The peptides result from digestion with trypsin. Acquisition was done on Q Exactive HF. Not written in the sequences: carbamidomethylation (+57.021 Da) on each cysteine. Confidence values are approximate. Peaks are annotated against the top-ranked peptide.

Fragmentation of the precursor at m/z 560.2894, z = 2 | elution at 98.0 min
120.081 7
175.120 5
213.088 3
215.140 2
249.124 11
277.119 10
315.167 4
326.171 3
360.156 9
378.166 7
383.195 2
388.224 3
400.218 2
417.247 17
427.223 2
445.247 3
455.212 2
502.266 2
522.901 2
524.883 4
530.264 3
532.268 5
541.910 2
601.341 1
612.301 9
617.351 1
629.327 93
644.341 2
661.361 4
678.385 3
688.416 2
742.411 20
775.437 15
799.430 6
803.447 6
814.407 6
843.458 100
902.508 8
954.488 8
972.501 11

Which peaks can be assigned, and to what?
[(120.081, "imm. F"), (175.120, "y1"), (213.088, "int(PD)"), (215.140, "int(TL)"), (249.124, "a2"), (277.119, "b2"), (315.167, "y5++"), (326.171, "int(LPD)"), (360.156, "b3-H2O"), (378.166, "b3"), (400.218, "y3-NH3"), (417.247, "y3"), (427.223, "int(TLPD)"), (455.212, "int(PDLE)"), (532.268, "y4"), (612.301, "y5-NH3"), (629.327, "y5"), (742.411, "y6"), (843.458, "y7"), (954.488, "y8-H2O"), (972.501, "y8")]

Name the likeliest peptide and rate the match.
FETLPDLER - near certain

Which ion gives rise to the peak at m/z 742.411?
The ion y6 accounts for m/z 742.411: the last 6 residues (LPDLER), charge 1+.

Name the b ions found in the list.
b2 and b3.

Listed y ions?
y1, y3, y4, y5, y6, y7 and y8.